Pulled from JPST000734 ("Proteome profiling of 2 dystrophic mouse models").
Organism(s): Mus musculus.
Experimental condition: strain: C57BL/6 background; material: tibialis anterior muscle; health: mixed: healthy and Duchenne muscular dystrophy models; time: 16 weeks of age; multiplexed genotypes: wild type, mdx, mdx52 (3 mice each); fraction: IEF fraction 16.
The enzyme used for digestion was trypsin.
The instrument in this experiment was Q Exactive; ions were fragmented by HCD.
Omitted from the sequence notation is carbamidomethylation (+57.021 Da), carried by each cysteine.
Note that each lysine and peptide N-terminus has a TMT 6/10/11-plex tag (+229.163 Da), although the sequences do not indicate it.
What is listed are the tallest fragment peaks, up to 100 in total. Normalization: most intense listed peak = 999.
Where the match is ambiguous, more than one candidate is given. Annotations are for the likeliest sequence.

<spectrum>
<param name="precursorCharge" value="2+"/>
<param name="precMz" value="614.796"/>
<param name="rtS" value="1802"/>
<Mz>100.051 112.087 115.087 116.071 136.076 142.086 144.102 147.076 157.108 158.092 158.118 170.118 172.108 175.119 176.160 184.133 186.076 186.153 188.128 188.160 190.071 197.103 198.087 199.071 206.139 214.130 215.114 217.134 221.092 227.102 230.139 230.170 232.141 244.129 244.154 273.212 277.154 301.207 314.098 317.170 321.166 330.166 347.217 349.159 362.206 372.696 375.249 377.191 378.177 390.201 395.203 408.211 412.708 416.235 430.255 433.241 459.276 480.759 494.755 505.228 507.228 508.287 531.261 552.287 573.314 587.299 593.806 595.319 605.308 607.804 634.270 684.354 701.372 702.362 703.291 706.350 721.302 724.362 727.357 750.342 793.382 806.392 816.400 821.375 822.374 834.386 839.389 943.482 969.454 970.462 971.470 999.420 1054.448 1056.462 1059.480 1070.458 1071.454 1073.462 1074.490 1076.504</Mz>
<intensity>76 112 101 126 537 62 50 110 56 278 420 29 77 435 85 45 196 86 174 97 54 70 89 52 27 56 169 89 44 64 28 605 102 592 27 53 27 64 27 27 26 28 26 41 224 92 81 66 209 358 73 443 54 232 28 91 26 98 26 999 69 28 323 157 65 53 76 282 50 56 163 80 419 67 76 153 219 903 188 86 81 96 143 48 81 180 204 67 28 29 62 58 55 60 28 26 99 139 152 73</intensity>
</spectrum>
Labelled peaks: {"175.119": "y1", "232.141": "y2", "395.203": "y3", "508.287": "y4", "595.319": "y5", "724.362": "y6", "839.389": "y7", "390.201": "b1", "505.228": "b2", "634.270": "b3", "721.302": "b4", "834.386": "b5", "157.108": "y1-18", "158.092": "y1-17", "214.130": "y2-18", "215.114": "y2-17", "377.191": "y3-18", "378.177": "y3-17", "706.350": "y6-18", "821.375": "y7-18", "703.291": "b4-18", "362.206": "a1", "806.392": "a5", "221.092": "internal YG", "277.154": "internal LY", "330.166": "internal ESL", "112.087": "imm R-17", "136.076": "imm Y", "230.170": "cleaved tag"}
Proposed sequence: CN[Deamidated]ESLYGR
Chance of being right: 99%
Modifications: deamidation on N2; Formula: C48[13C]4H82N13[15N]O18S; Matched intensity: 49%; Cleavages seen: 7 of 7; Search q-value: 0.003; Species: Mus musculus; Measured neutral mass: 1227.577 Da